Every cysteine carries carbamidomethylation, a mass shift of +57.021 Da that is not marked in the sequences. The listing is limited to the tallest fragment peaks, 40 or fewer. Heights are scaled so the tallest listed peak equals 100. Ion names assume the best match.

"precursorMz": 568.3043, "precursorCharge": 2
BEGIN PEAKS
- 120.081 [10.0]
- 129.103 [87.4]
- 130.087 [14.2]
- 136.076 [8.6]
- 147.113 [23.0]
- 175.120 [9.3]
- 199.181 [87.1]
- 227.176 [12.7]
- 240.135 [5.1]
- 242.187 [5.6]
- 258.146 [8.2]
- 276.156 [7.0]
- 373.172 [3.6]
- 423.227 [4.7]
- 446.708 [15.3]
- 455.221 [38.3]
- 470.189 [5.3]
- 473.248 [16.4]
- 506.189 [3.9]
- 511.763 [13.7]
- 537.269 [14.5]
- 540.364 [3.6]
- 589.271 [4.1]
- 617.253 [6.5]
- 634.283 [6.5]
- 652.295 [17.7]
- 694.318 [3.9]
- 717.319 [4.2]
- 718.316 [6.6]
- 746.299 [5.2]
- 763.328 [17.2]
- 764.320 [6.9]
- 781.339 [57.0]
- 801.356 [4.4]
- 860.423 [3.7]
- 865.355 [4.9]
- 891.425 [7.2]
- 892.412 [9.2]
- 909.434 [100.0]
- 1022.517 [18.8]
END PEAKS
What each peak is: 120.081 imm. F, 129.103 y1-H2O+, 130.087 y1-NH3+, 147.113 y1+, 199.181 a2+, 227.176 b2+, 242.187 int(IK), 258.146 y2-H2O+, 276.156 y2+, 373.172 int(KED), 423.227 y3+, 446.708 y7-NH3++, 455.221 y7++, 506.189 int(EDNF), 511.763 y8++, 537.269 y4+, 634.283 y5-H2O+, 652.295 y5+, 763.328 y6-H2O+, 781.339 y6+, 891.425 y7-H2O+, 892.412 y7-NH3+, 909.434 y7+, 1022.517 y8+
Call: IIKEDNFEK, high
Theoretical neutral mass: 1134.5921 Da | Mass error: +1.7 ppm | Share of listed intensity explained: 86% | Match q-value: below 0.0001 | From protein: Succinyl-CoA:3-ketoacid-coenzyme A transferase (A0A8R2C940) | Location: 263-271

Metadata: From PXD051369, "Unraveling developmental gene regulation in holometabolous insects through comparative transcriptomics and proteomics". Sample source (organism): Bombyx mori. Conditions of this sample: material: whole animal; time: pupa, day 3 post-pupation; stage: pupa. The proteins had been digested by trypsin. Precursors were fragmented using HCD; instrument: Orbitrap Exploris 480.